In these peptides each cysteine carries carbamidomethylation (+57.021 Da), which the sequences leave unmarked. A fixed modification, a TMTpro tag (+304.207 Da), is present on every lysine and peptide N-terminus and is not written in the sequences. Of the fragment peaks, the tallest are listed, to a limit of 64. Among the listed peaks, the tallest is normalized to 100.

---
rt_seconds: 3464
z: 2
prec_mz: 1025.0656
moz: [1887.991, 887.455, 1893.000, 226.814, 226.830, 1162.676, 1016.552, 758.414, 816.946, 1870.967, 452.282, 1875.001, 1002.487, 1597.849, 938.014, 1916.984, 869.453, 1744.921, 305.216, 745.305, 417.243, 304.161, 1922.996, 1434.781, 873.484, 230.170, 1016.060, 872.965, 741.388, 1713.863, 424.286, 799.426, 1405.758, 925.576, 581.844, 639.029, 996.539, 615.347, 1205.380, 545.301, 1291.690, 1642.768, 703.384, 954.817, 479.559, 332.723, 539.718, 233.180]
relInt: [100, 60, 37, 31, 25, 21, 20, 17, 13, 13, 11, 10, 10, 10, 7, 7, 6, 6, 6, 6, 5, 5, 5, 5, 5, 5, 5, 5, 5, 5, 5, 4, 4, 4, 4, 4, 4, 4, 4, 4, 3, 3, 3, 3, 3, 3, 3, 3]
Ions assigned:
y7: 887.46
b4: 1162.68
prec-NH3^2: 1016.55
y6: 758.41
b8^2: 816.95
b1: 452.28
b10: 1875.00
y8: 1002.49
y10: 1597.85
b10^2: 938.01
y7-H2O: 869.45
intact tag: 305.22
y3: 417.24
y2: 304.16
y9: 1434.78
b9^2: 873.48
prec-H2O^2: 1016.06
y6-NH3: 741.39
a1: 424.29
y10^2: 799.43
b6: 1405.76
b2: 615.35
y4: 545.30
b6^2: 703.38
Peptide candidates:
* FYKDENVQLER (99%)
Chemical formula: C80[13C]14H147N19[15N]4O27; Precursor error: -1.0 ppm; Backbone bonds with an ion: 10 of 10; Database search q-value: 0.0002; Taxon: Bdellovibrio bacteriovorus; Neutral mass: 2048.117 Da; Residues the ladder does not order: none

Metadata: Organism of origin: Bdellovibrio bacteriovorus HD100. Experimental condition: strain: HD100 and K-12 MG1655; material: cell pellet; genotype: wild type; medium: Ca/HEPES buffer. Digestion of the proteins employed trypsin. Data acquired on Orbitrap Fusion Lumos.